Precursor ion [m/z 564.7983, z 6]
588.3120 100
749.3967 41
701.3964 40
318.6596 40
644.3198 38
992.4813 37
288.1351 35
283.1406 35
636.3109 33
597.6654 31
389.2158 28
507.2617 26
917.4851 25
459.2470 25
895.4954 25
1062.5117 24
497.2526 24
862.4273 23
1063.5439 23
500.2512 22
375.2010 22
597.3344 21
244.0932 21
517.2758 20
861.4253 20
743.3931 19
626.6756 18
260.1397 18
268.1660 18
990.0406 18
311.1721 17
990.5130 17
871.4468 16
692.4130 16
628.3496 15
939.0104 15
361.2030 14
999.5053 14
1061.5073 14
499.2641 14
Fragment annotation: y5 507.2617 | y6 +H 644.3198 | y7 +V 743.3931 | y8 +Q 871.4468 | y9 +Q 999.5053 | y9++ 500.2512 | y16++ 895.4954 | y16+++ 597.3344 | y17++ +S 939.0104 | b3 +DGA 244.0932 | b11 992.4813 | int(PAV) 268.1660 | int(PIRPDI) 692.4130 | y16+++ isotope 597.6654
Peptide: DGAPTGATHAIPAVFTSPIRPDIVQQVHTGMAK (90%)
Modifications: none
Intensity explained: 31%
Backbone bonds with an ion: 9 of 32
Residues the ladder does not order: D1-A3, P4-I11, P12-T16, P18-V24, T29-K33
Probable co-eluting peptide: NITWIAEC[Carbamidomethyl]IAQNQK (3+), giving y3 389.2158 | y4 517.2758 | y5 588.3120 | b5 628.3496 | y6 701.3964 | y7 861.4253 | y9 1061.5073

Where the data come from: Species sampled: Fusarium graminearum. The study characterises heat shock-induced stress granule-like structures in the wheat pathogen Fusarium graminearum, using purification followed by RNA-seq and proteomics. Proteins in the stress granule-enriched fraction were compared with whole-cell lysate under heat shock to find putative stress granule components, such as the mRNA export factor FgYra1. The sample: extract: stress granule-enriched fraction. The peptides result from digestion with trypsin. The mass spectrometer was Q Exactive.